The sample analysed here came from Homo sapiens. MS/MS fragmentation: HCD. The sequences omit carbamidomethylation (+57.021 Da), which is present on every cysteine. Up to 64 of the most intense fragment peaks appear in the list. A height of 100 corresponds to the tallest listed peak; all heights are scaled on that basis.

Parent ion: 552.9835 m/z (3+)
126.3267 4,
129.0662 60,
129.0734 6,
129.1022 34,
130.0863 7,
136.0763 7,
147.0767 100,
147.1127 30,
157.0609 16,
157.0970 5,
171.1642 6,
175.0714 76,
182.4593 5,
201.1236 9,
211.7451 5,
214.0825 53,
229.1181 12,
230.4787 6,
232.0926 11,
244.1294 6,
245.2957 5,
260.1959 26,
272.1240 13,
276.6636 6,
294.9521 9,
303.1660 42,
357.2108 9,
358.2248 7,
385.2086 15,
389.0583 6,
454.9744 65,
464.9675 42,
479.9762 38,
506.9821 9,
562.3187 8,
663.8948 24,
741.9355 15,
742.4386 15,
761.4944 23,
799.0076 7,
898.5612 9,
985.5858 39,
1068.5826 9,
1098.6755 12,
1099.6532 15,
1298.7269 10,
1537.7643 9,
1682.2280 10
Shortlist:
* SSGVDIISHLQFLIK	near certain
PTMs: none; Chemical formula: C76H125N19O22; Theoretical neutral mass: 1655.9247 Da; Precursor mass error: +2.4 ppm; Precursor neutral mass: 1655.929 Da
Labelled peaks: 129.10 -> y1-H2O | 130.09 -> y1-NH3 | 147.08 -> a2 | 147.11 -> y1 | 157.06 -> b2-H2O | 157.10 -> GV internal | 175.07 -> b2 | 201.12 -> IS internal | 214.08 -> b3-H2O | 229.12 -> DI internal | 232.09 -> b3 | 244.13 -> SGV internal | 260.20 -> y2 | 272.12 -> GVD internal | 385.21 -> GVDI internal | 663.89 -> y11++ | 741.94 -> y13++ | 742.44 -> y13++ iso1 | 761.49 -> y6 | 898.56 -> y7 | 985.59 -> y8 | 1098.68 -> y9